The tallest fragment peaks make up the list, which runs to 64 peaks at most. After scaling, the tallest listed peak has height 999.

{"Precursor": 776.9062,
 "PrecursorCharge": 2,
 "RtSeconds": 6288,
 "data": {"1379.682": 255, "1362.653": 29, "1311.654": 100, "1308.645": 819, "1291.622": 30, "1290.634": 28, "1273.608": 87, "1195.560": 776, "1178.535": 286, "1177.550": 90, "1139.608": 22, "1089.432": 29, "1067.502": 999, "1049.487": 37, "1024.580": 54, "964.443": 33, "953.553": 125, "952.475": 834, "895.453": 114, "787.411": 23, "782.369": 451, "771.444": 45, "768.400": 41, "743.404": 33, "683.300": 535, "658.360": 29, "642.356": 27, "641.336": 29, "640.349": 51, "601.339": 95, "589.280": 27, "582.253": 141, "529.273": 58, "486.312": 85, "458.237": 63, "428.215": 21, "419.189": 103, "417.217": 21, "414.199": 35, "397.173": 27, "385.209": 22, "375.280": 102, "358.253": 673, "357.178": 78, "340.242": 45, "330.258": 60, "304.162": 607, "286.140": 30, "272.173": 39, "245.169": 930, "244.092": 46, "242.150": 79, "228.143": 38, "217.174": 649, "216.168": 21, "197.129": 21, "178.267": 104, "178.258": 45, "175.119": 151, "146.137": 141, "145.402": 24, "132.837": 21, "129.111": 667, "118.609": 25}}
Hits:
#1 AAVDGDAPLTLAPGER [0.90]
Modified residues: none; Elemental formula: C66H109N19O24; Monoisotopic mass: 1551.7893 Da; Intensity explained: 13%; Bond coverage: 10 of 15; Source protein: Deoxyuridine 5'-triphosphate nucleotidohydrolase (dut, Q2KDD4); Species: Rhizobium etli; Observed mass: 1551.798 Da; Residues the ladder does not order: A1-V3, A7-L9, P13-G14
What each peak is: y1 at 175.119, b3 at 242.150, y2 at 304.162, b4 at 357.178, b5 at 414.199, y4 at 458.237, y5 at 529.273, b7-H2O at 582.253, y6 at 642.356, y7 at 743.404, y10 at 1024.580, y11 at 1139.608, y13 at 1311.654

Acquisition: The sample derives from Rhizobium etli CFN 42. Sample conditions: strain: CFN42; material: free-living cells; setting: free-living culture; time: 6 h growth; medium: minimal medium with ammonium chloride and succinate. Digested with trypsin. Setup: LTQ, HCD.